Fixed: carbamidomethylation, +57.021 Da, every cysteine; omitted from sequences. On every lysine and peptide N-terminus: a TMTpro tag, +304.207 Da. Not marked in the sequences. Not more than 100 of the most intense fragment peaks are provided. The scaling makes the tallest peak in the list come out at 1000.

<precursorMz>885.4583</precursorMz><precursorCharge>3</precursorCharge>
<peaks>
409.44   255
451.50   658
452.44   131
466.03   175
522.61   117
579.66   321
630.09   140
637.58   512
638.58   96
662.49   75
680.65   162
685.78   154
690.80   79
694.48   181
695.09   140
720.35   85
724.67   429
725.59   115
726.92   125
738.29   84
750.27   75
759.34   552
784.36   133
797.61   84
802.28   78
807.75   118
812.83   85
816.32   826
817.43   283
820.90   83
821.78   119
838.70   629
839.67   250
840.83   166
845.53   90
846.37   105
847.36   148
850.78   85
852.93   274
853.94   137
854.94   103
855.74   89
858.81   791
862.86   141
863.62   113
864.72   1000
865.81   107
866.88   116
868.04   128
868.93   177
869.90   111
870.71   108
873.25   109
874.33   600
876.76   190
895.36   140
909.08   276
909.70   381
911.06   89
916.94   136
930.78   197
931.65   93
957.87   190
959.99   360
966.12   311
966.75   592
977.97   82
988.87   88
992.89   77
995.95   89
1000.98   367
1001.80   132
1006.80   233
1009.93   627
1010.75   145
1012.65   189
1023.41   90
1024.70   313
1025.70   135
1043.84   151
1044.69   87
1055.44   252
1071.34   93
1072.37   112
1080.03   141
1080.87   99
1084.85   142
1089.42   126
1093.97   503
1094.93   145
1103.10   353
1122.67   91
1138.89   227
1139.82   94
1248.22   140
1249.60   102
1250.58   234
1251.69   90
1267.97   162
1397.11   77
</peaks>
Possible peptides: {"M[+15.9949]VEHILNTEENWNSWK": "99%"}
Theoretical neutral mass: 2653.3456 Da
From protein: THO complex subunit 1 (THOC1, Q96FV9)
Order not shown by the fragments: M1-E3
Identified fragments: 451.50 y1; 637.58 y2; 724.67 y3; 838.70 y4; 1024.70 y5; 1138.89 y6; 1267.97 y7; 1397.11 y8; 680.65 b3; 409.44 b4^2+; 930.78 b5; 466.03 b5^2+; 1043.84 b6; 522.61 b6^2+; 579.66 b7^2+; 630.09 b8^2+; 694.48 b9^2+; 759.34 b10^2+; 816.32 b11^2+; 909.08 b12^2+; 966.12 b13^2+; 1009.93 b14^2+; 690.80 y8-17^2+; 662.49 b3-18; 638.58 y2 isotope; 725.59 y3 isotope; 839.67 y4 isotope; 931.65 b5 isotope; 1044.69 b6 isotope

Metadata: The sample is from Homo sapiens. Protein cleavage by trypsin. For these spectra the fragmentation method was CID. Fragment m/z values are accurate only to about 0.5.